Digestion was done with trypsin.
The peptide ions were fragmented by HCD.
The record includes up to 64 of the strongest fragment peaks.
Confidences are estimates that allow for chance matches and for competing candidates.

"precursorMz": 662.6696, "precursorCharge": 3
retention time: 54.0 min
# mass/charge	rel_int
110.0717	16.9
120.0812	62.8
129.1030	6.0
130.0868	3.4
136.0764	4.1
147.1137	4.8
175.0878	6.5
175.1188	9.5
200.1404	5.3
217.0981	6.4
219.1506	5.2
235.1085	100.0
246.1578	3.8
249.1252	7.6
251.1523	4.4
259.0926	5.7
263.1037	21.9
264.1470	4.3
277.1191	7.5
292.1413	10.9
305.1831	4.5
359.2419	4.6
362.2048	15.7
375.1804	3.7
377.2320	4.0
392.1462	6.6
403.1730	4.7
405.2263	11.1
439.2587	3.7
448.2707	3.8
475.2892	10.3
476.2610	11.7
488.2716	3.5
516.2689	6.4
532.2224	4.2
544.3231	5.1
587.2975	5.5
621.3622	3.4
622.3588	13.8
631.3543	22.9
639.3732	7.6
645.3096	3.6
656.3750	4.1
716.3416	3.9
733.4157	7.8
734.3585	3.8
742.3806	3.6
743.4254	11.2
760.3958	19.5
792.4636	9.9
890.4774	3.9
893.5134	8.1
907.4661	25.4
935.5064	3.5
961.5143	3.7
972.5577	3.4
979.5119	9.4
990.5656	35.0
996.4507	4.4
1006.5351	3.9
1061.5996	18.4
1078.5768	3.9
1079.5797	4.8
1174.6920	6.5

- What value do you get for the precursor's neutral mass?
  Applying (m/z − 1.00728) × 3 yields 1984.987 Da.

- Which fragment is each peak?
  147.1137 y(1) | 305.1831 y(3) | 362.2048 y(4) | 475.2892 y(5) | 622.3588 y(6) | 792.4636 y(8) | 893.5134 y(9) | 990.5656 y(10) | 1061.5996 y(11) | 1174.6920 y(12) | 656.3750 y(13)^2 | 733.4157 y(15)^2 | 263.1037 b(2) | 392.1462 b(3) | 996.4507 b(9) | 129.1030 y(1)-18 | 130.0868 y(1)-17 | 972.5577 y(10)-18 | 235.1085 a(2) | 249.1252 int. FE-28 | 251.1523 int. HL | 259.0926 int. EE | 277.1191 int. FE | 292.1413 int. PGH | 405.2263 int. PGHL | 476.2610 int. PGHLA | 110.0717 imm. H | 120.0812 imm. F

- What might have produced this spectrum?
  DFEEPGHLAPTGLFLGGTK
Confidence: confident
Lower-ranked matches: n/a

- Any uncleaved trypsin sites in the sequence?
  No missed sites.

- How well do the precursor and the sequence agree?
  Since the calculated m/z is 662.6704, the error works out to -1.2 ppm.

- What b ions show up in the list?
  b2, b3 and b9.

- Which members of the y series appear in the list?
  y1, y3, y4, y5, y6, y8, y9, y10, y11, y12, y13 and y15.